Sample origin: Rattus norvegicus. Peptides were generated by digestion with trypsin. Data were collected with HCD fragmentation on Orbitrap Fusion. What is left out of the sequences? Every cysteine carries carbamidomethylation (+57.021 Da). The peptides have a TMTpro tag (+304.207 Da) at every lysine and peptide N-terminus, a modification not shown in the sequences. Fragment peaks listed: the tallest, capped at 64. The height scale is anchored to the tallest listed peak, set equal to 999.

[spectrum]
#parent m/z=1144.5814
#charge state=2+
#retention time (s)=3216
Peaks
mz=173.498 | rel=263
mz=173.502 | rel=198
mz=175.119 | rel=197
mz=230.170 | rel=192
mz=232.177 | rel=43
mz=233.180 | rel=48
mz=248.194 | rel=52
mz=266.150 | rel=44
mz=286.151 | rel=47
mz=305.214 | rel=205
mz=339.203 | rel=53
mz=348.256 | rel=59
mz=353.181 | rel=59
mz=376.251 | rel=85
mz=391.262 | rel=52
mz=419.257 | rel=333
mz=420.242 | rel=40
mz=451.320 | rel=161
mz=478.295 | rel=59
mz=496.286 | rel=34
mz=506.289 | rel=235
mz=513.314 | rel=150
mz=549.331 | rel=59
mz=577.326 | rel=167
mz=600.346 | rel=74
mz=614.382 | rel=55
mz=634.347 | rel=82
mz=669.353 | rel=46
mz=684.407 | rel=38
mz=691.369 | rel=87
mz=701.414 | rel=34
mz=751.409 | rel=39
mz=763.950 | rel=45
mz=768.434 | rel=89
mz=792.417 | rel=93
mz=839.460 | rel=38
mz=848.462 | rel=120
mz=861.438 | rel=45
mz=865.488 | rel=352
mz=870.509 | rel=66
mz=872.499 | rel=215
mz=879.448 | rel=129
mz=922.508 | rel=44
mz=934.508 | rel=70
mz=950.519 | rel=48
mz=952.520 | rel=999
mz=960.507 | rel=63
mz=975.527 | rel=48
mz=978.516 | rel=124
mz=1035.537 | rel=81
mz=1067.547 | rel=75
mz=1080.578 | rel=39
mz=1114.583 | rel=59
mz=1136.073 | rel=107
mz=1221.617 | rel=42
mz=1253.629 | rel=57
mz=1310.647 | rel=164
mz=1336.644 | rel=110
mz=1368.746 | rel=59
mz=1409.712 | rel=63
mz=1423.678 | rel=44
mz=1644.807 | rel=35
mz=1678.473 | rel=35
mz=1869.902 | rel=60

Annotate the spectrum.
[(175.119, "y1 +R"), (513.314, "y4 +PLQ"), (600.346, "y5 +S"), (768.434, "y7 +PA"), (865.488, "y8 +P"), (952.520, "y9 +S"), (1067.547, "y10 +D"), (1253.629, "y11 +W"), (1310.647, "y12 +G"), (1409.712, "y13 +V"), (1869.902, "y19"), (419.257, "b1 +N"), (506.289, "b2 +S"), (577.326, "b3 +A"), (634.347, "b4 +G"), (691.369, "b5 +G"), (792.417, "b6 +T"), (879.448, "b7 +S"), (978.516, "b8 +V"), (1035.537, "b9 +G"), (1221.617, "b10 +W"), (1336.644, "b11 +D"), (1423.678, "b12 +S"), (286.151, "y2-NH3"), (496.286, "y4-NH3"), (751.409, "y7-NH3"), (848.462, "y8-NH3"), (934.508, "y9-H2O"), (861.438, "b7-H2O"), (960.507, "b8-H2O"), (391.262, "a1"), (478.295, "a2"), (549.331, "a3"), (950.519, "a8"), (1136.073, "precursor-NH3 2+"), (266.150, "internal PPA"), (339.203, "internal PLQ"), (353.181, "internal SPPA"), (305.214, "whole tag")]

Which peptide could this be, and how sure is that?
#1 NSAGGTSVGWDSPPASPLQR	near certain

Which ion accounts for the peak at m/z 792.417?
The m/z 792.417 peak is b6, meaning the first 6 residues (NSAGGT), charge 1+.